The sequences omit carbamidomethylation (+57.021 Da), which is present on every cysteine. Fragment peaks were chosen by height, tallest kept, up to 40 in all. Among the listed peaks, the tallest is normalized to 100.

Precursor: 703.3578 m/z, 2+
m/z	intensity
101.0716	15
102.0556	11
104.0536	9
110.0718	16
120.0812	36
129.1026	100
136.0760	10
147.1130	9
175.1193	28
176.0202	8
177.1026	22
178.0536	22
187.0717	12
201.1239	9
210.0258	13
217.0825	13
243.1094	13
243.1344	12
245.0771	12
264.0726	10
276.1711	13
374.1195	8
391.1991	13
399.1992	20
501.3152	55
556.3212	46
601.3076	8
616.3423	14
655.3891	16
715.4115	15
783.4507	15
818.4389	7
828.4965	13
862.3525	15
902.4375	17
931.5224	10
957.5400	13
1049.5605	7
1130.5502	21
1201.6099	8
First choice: FKDIFQEVHDK (0.98)
Formula: C65H96N16O19 | Monoisotopic mass: 1404.7038 Da | Bond coverage: 5 of 10 | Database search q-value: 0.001 | Neutral mass: 1404.701 Da
Peak annotations: imm(Q) (101.0716), imm(E) (102.0556), imm(H) (110.0718), imm(F) (120.0812), y1-H2O (129.1026), y1 (147.1130), b2 (276.1711), b3 (391.1991), y3 (399.1992), y7 (902.4375), y9 (1130.5502)

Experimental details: The analysed material came from Macrostomum lignano. Sample conditions: strain: DV1; material: tail tissue; extract: deglycosylated. The protease here was trypsin. Instrument used: Q Exactive. Fragmentation used: HCD.